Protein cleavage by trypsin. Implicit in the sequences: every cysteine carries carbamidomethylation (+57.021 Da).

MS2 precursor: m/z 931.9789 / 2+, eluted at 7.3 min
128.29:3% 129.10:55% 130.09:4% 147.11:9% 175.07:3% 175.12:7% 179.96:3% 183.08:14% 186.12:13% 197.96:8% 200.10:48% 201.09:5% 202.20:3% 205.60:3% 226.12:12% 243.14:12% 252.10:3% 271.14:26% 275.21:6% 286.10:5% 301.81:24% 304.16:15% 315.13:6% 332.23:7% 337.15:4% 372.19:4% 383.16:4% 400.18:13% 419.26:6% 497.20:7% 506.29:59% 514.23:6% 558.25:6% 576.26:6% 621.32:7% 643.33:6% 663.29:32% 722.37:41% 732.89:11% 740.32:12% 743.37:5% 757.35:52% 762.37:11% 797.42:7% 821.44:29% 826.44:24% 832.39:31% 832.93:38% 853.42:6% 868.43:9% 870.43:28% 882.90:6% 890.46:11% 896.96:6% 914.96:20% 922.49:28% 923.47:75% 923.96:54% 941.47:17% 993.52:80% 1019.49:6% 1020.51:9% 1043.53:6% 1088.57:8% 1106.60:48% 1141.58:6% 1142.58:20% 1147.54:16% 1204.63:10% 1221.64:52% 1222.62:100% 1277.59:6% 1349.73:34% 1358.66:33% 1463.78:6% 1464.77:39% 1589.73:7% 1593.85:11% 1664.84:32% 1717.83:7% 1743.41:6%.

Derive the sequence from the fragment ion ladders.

Precursor m/z 931.9789, charge 2+, neutral mass 1861.943 Da.

y series, read from the C-terminus, starting from water plus a proton (19.018):
y1 147.11: +128.09 = K
y2 275.21: +128.10 = K
y3 332.23: +57.02 = G
y4 419.26: +87.03 = S
y5 506.29: +87.03 = S
y6 621.32: +115.03 = D
y7 722.37: +101.05 = T
y8 821.44: +99.07 = V
y9 922.49: +101.05 = T
y10 993.52: +71.03 = A
y11 1106.60: +113.08 = L/I
y12 1221.64: +115.04 = D
y13 1349.73: +128.09 = K
y14 1463.78: +114.05 = N
Gap between the last y ion and the whole peptide (MH+): 399.17 = an unresolved gap

Start at 1.007 (a proton) and follow the b series from the N-terminus:
b2 200.10: +199.09 = a mass that would fit A + Q
b3 271.14: +71.04 = A
b4 400.18: +129.04 = E
b5 514.23: +114.05 = N
b7 757.35: +243.12 = a mass that would fit D + K, or G + W, or R + S
b8 870.43: +113.08 = L/I
b9 941.47: +71.04 = A
b11 1141.58: +200.11 = a mass that would fit L/I + S, or T + V

What the steps support is <gap 199.09>AENKDLATVTDSSGKK; they leave the rest open. Leu and Ile weigh the same, so both are written L.

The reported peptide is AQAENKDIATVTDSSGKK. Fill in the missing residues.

AQ accounts for the 199.09 gap (calc. 199.096).
Total: 1861.938 Da calculated, 1861.943 Da from the precursor.

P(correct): 0.99
What each peak is:
  129.10 y1-18
  130.09 y1-17
  147.11 y1
  175.07 int. SS
  183.08 b2-17
  186.12 int. GK
  200.10 b2
  201.09 int. AE
  243.14 a3
  271.14 b3
  275.21 y2
  315.13 int. AEN
  332.23 y3
  372.19 a4
  383.16 b4-17
  400.18 b4
  419.26 y4
  497.20 b5-17
  506.29 y5
  514.23 b5
  621.32 y6
  722.37 y7
  740.32 b7-17
  757.35 b7
  821.44 y8
  853.42 b8-17
  870.43 b8
  922.49 y9
  923.47 parent-17^2
  941.47 b9
  993.52 y10
  1106.60 y11
  1141.58 b11
  1221.64 y12
  1349.73 y13
  1463.78 y14